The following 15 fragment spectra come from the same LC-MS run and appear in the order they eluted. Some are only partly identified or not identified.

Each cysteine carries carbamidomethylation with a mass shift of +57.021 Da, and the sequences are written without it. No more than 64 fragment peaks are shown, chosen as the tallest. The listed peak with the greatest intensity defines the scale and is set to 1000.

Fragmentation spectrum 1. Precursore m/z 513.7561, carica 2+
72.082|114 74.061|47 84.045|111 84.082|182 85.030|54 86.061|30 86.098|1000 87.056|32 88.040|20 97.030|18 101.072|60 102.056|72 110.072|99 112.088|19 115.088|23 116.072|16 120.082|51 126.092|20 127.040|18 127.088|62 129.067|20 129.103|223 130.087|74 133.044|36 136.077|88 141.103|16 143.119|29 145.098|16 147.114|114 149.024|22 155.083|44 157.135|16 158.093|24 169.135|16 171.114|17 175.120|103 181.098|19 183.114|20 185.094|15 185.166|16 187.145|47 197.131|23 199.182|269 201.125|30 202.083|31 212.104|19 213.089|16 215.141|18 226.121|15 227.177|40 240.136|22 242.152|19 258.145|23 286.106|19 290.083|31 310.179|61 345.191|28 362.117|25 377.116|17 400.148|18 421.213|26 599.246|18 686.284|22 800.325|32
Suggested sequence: LLNSCEYK
Confidence: 99%
Chemical formula: C44H71N11O15S
Theoretical neutral mass: 1025.4852 Da
Peak assignments:
mz,ion
86.098,imm. L/I
199.182,a2
129.103,y1-H2O
84.082,imm. K-NH3
147.114,y1
84.045,imm. E-H2O
136.077,imm. Y
130.087,y1-NH3
102.056,imm. E
310.179,y2
227.177,b2
133.044,imm. C(cam)
800.325,y6
87.056,imm. N
202.083,internal NS
290.083,internal CE
421.213,y3-H2O
362.117,internal NSC
686.284,y5
599.246,y4
377.116,internal SCE

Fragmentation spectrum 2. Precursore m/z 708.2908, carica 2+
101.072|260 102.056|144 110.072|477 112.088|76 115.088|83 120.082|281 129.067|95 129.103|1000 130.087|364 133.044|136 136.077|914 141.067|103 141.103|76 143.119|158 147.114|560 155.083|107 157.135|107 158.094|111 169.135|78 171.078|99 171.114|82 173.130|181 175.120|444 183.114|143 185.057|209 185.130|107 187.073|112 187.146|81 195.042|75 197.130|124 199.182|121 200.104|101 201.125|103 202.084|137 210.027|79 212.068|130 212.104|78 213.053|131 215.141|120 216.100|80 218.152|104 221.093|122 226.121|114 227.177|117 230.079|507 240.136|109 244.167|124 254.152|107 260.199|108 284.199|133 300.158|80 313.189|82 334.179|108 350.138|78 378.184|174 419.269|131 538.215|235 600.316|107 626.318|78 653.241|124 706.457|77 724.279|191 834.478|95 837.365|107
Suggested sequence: DNYGELADCCAK
Confidence: 99%
Chemical formula: C56H86N16O23S2
Theoretical neutral mass: 1414.5493 Da
Protein's organism: Rattus norvegicus
Peak assignments:
mz,ion
129.103,y1-H2O
136.077,imm. Y
147.114,y1
230.079,b2
130.087,y1-NH3
538.215,y4
724.279,y6
378.184,y3
102.056,imm. E
202.084,a2
133.044,imm. C(cam)
213.053,b2-NH3
212.068,b2-H2O
653.241,y5
837.365,y7
218.152,y2
201.125,y2-NH3
300.158,internal GEL
350.138,internal YGE

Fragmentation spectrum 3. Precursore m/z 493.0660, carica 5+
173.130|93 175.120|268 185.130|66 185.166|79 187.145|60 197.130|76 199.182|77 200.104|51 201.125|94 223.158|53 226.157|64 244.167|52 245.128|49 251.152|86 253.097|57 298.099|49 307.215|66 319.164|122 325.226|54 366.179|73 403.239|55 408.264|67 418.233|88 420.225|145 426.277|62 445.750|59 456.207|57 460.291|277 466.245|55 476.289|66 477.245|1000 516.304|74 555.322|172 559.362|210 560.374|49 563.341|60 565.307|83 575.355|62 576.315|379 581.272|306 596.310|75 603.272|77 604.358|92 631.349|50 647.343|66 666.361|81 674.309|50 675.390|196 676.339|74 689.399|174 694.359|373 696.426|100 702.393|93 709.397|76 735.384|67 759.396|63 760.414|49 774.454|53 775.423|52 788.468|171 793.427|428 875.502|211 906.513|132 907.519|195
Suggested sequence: KPVTEFATCHLAQAPNHVVVSR
Confidence: 90%
Chemical formula: C108H173N33O31S
Theoretical neutral mass: 2460.2696 Da
Peak assignments:
mz,ion
460.291,y4
175.120,y1
559.362,y5
907.519,y8
555.322,b5
696.426,y6
702.393,b6
408.264,b4-H2O
307.215,b3-H2O
226.157,b2
426.277,b4
445.750,y8-NH3²⁺
325.226,b3
245.128,y2-NH3

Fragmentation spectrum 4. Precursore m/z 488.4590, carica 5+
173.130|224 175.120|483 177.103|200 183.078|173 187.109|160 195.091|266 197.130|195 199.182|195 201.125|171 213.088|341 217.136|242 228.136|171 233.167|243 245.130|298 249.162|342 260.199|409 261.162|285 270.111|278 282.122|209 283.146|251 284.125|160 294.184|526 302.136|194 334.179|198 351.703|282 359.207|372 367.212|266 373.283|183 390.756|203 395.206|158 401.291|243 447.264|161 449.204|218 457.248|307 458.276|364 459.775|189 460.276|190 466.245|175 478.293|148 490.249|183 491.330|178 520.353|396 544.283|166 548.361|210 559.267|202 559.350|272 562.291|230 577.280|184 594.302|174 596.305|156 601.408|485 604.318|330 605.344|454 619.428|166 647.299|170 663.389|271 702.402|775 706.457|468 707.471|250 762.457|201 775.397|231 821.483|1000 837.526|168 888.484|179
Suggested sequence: EALGHSIAQLNAQHNHIFYFK
Confidence: 30%
Lower-ranked matches: EALGHSIAQLNAQHNHLFYFK (30%); anything else (40%)
The I/L forms fit the peaks equally well.
Peak assignments (top candidate):
mz,ion
294.184,y2
359.207,y5²⁺
604.318,y4
457.248,y3
577.280,b6-H2O
490.249,b5-H2O
594.302,b12-H2O²⁺
183.078,b2-H2O

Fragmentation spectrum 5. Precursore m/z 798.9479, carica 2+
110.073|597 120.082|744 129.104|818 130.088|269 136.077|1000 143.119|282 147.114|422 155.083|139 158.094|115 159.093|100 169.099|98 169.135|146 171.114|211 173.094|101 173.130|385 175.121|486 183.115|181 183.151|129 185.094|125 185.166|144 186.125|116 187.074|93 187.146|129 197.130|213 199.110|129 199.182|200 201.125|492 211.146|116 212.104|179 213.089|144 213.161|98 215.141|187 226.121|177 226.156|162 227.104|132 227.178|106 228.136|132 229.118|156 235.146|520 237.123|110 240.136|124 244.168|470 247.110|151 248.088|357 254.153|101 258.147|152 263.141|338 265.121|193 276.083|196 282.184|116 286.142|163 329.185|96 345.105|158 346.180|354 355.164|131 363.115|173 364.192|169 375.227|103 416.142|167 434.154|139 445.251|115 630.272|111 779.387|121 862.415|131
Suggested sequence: YVTVVANFGATVVEK
Confidence: 90%
Chemical formula: C74H117N17O22
Theoretical neutral mass: 1595.8559 Da
Protein's organism: Rattus norvegicus
Peak assignments:
mz,ion
136.077,imm. Y
129.104,y1-H2O
120.082,imm. F
235.146,a2
147.114,y1
346.180,b3-H2O
263.141,b2
130.088,y1-NH3
364.192,b3
258.147,y2-H2O
445.251,b4-H2O
375.227,y3
329.185,internal GATV

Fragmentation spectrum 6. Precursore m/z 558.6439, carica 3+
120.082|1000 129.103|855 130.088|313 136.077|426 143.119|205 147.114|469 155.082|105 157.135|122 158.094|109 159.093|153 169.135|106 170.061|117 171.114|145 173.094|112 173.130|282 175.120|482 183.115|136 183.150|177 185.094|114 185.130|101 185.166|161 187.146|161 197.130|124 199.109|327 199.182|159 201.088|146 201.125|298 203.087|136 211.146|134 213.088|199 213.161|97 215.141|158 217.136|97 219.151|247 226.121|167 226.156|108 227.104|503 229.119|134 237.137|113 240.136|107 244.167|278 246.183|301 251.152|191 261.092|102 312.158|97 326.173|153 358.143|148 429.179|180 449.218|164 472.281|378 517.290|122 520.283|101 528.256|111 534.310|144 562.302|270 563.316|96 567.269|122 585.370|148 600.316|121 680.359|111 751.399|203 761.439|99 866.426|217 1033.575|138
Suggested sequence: IPEMAVPDVHLPEVK
Confidence: 90%
Chemical formula: C76H124N18O22S
Theoretical neutral mass: 1672.8858 Da
Protein's organism: Rattus norvegicus
Peak assignments:
mz,ion
129.103,y1-H2O
147.114,y1
472.281,y4
130.088,y1-NH3
246.183,y2
183.150,a2
585.370,y5
1033.575,y9
211.146,b2
517.290,y9²⁺

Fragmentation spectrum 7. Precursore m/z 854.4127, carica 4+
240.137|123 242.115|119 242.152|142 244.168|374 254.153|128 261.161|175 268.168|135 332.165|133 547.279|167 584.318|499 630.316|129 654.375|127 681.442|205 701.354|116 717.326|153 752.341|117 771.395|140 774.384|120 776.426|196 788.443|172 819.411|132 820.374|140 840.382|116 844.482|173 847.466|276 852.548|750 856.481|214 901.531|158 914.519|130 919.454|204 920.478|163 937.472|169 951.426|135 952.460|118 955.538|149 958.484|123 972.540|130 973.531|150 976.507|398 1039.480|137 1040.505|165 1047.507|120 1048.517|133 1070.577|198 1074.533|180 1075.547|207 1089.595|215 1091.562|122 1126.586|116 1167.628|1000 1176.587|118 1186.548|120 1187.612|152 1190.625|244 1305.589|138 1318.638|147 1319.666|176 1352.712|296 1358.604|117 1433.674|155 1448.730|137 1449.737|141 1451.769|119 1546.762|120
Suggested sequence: AFPAYYTSHVQEEQSEVEETIEATKAEEAK
Confidence: 90%
Chemical formula: C149H224N36O56
Theoretical neutral mass: 3413.5787 Da
Protein's organism: Rattus norvegicus
Peak assignments:
mz,ion
976.507,y9
847.466,y8
1190.625,y11
1089.595,y10
776.426,y7
1319.666,y12
937.472,y17-H2O²⁺
547.279,y5
1449.737,y13 isotope
1039.480,b18-H2O²⁺
1448.730,y13
332.165,internal PAY
958.484,y9-H2O

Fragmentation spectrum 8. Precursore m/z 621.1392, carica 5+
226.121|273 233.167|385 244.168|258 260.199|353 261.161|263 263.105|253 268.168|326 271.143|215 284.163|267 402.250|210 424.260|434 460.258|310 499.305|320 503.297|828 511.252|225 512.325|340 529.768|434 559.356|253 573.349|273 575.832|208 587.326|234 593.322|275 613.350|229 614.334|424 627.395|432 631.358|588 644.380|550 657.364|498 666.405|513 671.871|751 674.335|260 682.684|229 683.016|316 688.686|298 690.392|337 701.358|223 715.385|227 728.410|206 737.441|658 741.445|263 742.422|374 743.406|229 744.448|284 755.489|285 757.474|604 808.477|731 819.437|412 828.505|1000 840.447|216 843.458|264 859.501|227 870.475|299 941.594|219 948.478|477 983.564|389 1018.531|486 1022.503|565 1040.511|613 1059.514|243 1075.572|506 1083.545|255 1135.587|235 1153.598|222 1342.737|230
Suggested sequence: EAVRPDGSLDIHGALPGHTGTYILQTLNR
Confidence: 90%
Chemical formula: C135H217N41O43
Theoretical neutral mass: 3100.6054 Da
Peak assignments:
mz,ion
503.297,y4
1040.511,b10
631.358,y5
1022.503,b10-H2O
614.334,y5-NH3
744.448,y6
674.335,b13²⁺
1135.587,b11-H2O
613.350,y5-H2O
1153.598,b11
402.250,y3

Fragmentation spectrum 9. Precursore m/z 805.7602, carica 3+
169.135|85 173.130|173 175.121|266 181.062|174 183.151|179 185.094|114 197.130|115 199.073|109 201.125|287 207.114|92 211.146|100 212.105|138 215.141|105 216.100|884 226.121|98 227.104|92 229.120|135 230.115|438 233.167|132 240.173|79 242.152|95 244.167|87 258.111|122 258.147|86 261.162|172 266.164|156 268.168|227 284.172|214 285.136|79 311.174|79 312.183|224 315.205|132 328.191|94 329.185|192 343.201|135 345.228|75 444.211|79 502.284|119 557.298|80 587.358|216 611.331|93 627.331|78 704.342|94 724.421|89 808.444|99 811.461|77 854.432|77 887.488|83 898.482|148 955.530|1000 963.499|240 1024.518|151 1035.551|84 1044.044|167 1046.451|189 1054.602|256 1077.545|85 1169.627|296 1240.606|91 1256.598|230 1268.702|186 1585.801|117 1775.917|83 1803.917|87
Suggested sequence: SQLPGIIAEGRDDLFVSDAFHK
Confidence: 60%
Lower-ranked matches: anything else (40%)
Peak assignments:
mz,ion
216.100,b2
284.172,y2
329.185,b3
1044.044,y19²⁺
266.164,y2-H2O
502.284,y4
199.073,b2-NH3
704.342,y6
311.174,b3-H2O
Probably co-isolated: TGAIVDVPVGDELLGR/2 at m/z 805.95, with y1 175.121, b3 230.115, b4 343.201, y3 345.228, b6 557.298, y5 587.358, y9 955.530, y10 1054.602, y11 1169.627, y12 1268.702

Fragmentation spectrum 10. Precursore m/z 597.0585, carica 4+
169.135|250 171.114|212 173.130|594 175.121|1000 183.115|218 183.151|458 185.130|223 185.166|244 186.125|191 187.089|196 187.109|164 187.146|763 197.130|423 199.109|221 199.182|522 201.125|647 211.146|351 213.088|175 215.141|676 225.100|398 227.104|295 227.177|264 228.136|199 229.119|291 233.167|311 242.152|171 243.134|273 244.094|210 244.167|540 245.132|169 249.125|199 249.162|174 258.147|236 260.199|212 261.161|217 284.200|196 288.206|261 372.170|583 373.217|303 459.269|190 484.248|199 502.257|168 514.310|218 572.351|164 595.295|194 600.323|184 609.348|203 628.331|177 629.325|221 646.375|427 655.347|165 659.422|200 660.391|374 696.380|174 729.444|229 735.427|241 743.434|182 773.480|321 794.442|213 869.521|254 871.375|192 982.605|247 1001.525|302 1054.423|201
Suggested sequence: SHFPESWLWTIEELKEPEK
Confidence: 90%
Chemical formula: C112H161N25O33
Theoretical neutral mass: 2384.1689 Da
Protein's organism: Rattus norvegicus
Peak assignments:
mz,ion
372.170,b3
225.100,b2
1001.525,y8
258.147,y2-H2O
484.248,y4-H2O
871.375,b7
743.434,y6
502.257,y4
187.109,y3²⁺

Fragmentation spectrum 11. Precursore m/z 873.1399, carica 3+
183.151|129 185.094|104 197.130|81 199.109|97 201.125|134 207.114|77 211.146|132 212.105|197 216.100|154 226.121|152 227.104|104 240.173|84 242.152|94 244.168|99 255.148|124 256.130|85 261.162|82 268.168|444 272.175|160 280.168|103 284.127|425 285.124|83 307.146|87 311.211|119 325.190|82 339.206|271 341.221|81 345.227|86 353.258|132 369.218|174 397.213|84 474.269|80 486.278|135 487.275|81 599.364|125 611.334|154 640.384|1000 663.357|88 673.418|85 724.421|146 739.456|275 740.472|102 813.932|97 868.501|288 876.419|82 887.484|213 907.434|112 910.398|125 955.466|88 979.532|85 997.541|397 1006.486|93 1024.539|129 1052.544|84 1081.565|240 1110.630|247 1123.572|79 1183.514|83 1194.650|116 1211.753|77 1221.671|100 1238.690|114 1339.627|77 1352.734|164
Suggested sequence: LPGLAFLYM[Oxidation]DKNQLEEVPSALPR
Confidence: 99%
Chemical formula: C119H189N29O35S
Theoretical neutral mass: 2616.3622 Da
Protein's organism: Rattus norvegicus
Peak assignments:
mz,ion
640.384,y6
268.168,b3
997.541,y9
868.501,y8
739.456,y7
339.206,internal PGLA
1110.630,y10
1081.565,b19²⁺
369.218,internal PSAL
1352.734,y12
272.175,y2
611.334,y11-NH3²⁺
486.278,internal PGLAF
211.146,b2
183.151,a2
599.364,b6
255.148,y2-NH3
1238.690,y11
185.094,internal PS
1221.671,y11-NH3
242.152,internal QL
256.130,internal PSA
979.532,y9-H2O
240.173,a3
261.162,internal FL
197.130,internal VP

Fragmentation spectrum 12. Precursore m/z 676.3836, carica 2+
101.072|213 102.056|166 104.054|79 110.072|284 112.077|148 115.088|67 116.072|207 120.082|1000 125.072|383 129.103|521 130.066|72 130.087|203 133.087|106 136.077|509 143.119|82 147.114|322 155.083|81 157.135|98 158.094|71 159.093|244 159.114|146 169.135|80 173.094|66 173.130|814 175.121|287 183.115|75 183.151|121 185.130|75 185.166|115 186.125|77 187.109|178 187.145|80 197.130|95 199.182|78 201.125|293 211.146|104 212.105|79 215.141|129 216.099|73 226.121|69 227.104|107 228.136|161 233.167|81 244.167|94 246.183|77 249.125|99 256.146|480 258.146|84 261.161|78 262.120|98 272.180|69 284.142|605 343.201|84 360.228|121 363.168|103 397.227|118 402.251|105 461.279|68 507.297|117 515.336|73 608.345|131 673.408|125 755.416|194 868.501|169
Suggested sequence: SLPWLFTFNVK
Confidence: 99%
Chemical formula: C68H98N14O15
Theoretical neutral mass: 1350.7336 Da
Protein's organism: Rattus norvegicus
Peak assignments:
mz,ion
120.082,imm. F
173.130,a2
129.103,y1-H2O
147.114,y1
201.125,b2
159.093,imm. W
130.087,y1-NH3
755.416,y6
868.501,y7
608.345,y5
360.228,y3
397.227,internal LPW
507.297,y4
363.168,internal TFN
343.201,y3-NH3
246.183,y2
183.115,b2-H2O

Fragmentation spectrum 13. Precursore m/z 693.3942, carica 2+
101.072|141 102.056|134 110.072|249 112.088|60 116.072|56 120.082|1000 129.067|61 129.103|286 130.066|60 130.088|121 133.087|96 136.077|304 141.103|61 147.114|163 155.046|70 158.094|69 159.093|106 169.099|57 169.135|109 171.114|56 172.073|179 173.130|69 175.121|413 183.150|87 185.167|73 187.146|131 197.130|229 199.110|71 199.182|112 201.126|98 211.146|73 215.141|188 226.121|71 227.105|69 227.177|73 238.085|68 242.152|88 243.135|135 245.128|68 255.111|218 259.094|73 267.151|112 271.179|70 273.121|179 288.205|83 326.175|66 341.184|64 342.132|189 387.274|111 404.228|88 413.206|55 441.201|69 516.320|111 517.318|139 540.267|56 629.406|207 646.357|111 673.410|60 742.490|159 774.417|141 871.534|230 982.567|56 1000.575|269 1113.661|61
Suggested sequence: GNTLEEILEVLR
Confidence: 99%
Chemical formula: C60H104N16O21
Theoretical neutral mass: 1384.7562 Da
Protein's organism: Rattus norvegicus
Peak assignments:
mz,ion
175.121,y1
1000.575,y8
871.534,y7
255.111,b3-H2O
629.406,y5
273.121,b3
172.073,b2
742.490,y6
102.056,imm. E
516.320,y4
387.274,y3
288.205,y2
271.179,y2-NH3
155.046,b2-NH3
158.094,y1-NH3
245.128,a3
1113.661,y9
112.088,imm. R-NH3
982.567,y8-H2O

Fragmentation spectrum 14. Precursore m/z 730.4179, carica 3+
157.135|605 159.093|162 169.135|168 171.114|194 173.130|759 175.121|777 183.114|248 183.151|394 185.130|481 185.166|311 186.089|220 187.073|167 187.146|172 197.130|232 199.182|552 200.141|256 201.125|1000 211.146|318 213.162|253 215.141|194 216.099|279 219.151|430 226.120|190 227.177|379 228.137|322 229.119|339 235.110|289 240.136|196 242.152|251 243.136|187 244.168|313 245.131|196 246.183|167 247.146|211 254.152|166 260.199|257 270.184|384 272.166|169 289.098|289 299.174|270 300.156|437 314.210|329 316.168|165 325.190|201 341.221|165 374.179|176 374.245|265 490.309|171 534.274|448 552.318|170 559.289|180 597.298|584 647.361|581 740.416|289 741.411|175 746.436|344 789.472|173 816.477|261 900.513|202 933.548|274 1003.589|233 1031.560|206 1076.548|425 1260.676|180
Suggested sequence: VFSLAANLIAIDSQVLCGAVK
Confidence: 90%
Chemical formula: C98H165N25O29S
Theoretical neutral mass: 2188.1926 Da
Protein's organism: Rattus norvegicus
Peak assignments:
mz,ion
647.361,y6
534.274,y5
219.151,a2
1076.548,y10
746.436,y7
374.245,y4
816.477,b8
247.146,b2
1260.676,y12
246.183,y2
316.168,b3-H2O

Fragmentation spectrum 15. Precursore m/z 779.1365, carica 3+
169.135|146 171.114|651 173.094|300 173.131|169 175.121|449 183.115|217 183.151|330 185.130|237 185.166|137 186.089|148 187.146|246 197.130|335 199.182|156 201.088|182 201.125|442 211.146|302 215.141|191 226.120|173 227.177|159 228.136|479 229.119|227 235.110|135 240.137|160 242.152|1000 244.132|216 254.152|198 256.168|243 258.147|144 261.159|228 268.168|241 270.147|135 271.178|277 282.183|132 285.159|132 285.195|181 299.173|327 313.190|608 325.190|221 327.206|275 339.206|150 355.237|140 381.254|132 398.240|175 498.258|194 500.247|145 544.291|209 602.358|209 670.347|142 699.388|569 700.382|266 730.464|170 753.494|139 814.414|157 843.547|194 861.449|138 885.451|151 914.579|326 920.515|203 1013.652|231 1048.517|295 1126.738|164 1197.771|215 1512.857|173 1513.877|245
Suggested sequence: AVAAIAGGLVDAEALVALKDLLNK
Confidence: 90%
Chemical formula: C105H183N27O32
Theoretical neutral mass: 2334.3522 Da
Protein's organism: Rattus norvegicus
Peak assignments:
mz,ion
242.152,b3
171.114,b2
313.190,b4
228.136,internal GGL
299.173,internal IAGG
914.579,y8
327.206,internal AAIA
256.168,internal AAI
1013.652,y9
261.159,y2
244.132,y2-NH3
1197.771,y11
602.358,y5
920.515,b11-H2O
843.547,y7
285.195,a4
1512.857,y14
730.464,y6
1126.738,y10
186.089,internal AGG
355.237,internal VAAI

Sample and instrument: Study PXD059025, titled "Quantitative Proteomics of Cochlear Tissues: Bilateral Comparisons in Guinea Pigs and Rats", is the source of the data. Species in the dataset: Rattus norvegicus and Cavia porcellus. Whole cochlear tissue from healthy guinea pigs and rats was profiled by label-free proteomics to build a cochlear proteome for each species and to compare protein expression between left and right ears. Proteins were separated by SDS-PAGE and gel slices analysed separately; only a subset of gel-slice runs from one animal per species is present here. The peptides result from digestion with trypsin. Spectra from Q Exactive, fragmentation method HCD.